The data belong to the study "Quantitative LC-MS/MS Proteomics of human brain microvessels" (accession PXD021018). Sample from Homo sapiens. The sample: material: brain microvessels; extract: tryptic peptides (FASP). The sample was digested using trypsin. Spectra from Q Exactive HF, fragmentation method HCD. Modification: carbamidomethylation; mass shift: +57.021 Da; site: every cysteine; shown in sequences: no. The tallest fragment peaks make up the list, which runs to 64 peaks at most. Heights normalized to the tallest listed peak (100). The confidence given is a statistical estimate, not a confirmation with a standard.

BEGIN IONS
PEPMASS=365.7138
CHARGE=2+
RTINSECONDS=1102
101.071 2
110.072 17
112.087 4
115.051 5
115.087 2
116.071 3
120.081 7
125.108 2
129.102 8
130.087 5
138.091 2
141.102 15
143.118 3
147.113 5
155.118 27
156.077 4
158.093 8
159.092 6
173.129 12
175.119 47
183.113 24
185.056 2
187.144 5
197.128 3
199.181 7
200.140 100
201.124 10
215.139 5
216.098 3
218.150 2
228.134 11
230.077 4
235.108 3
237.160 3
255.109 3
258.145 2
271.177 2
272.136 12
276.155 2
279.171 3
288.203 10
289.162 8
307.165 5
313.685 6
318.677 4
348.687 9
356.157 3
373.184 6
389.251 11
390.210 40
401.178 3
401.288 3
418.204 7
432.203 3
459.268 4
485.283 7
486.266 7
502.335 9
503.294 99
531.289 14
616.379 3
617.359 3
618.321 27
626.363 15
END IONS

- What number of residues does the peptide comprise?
  Length: 7 residues.

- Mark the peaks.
  175.119 → y1 +R
289.162 → y3 +GG
390.210 → y4 +T
503.294 → y5 +L
616.379 → y6 +I
228.134 → b2 +NI
158.093 → y1-NH3
272.136 → y3-NH3
373.184 → y4-NH3
485.283 → y5-H2O
486.266 → y5-NH3
200.140 → a2
115.051 → int(GG)
187.144 → int(LT-CO)
197.128 → int(LT-H2O)
215.139 → int(LT)
216.098 → int(TGG)
112.087 → immonium R-NH3

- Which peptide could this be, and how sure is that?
  NILTGGR (99%)

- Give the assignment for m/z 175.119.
  Identity of m/z 175.119: y1 - the last residue (R), charge 1+.

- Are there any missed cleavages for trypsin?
  It has none.

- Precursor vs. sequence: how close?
  Theoretical m/z 365.7139; mass error -0.4 ppm.

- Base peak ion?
  Ion a2 is the peak at m/z 200.140: the first 2 residues (NI), charge 1+, minus CO.